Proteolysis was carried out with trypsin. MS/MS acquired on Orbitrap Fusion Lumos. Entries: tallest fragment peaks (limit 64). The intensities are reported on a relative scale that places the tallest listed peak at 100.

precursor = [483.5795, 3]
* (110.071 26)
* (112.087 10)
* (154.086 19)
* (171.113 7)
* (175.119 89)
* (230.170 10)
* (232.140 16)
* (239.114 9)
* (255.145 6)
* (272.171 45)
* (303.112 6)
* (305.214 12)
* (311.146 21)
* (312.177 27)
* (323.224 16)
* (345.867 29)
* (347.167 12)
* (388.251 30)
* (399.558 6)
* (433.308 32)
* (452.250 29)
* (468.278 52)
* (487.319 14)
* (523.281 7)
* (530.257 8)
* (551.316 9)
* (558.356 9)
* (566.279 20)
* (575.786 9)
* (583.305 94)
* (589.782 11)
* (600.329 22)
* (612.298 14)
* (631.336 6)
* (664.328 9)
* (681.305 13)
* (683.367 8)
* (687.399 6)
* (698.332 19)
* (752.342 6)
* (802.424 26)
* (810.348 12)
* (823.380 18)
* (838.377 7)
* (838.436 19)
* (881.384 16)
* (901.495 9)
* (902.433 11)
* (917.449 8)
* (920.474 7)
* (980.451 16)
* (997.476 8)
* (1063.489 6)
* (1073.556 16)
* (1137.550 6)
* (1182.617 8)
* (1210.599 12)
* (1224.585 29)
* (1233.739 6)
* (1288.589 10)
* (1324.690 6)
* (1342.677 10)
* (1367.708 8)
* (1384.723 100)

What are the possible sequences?
1. [+304.2071]-M[+15.9949]VAEDDRHR | 0.99

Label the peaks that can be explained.
- H immonium, 110.071
- R-17 immonium, 112.087
- y1, 175.119
- cleaved tag, 305.214
- y2, 312.177
- b1, 452.250
- y3, 468.278
- b2-64, 487.319
- b2, 551.316
- b3-64, 558.356
- y4-17, 566.279
- y4, 583.305
- y5-17, 681.305
- b4-64, 687.399
- y5, 698.332
- b5-64, 802.424
- y6-17, 810.348
- y7-17, 881.384
- b6-64, 917.449
- y8-17, 980.451
- y8, 997.476
- b7-64, 1073.556
- b7, 1137.550

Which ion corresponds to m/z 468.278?
It is y3 at m/z 468.278: the last 3 residues (RHR), charge 1+.

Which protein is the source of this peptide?
Protein MON2 homolog (Mon2, Q80TL7), residues 180 to 188.

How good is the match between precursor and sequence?
Using the theoretical m/z of 483.5794, one obtains an error of +0.3 ppm.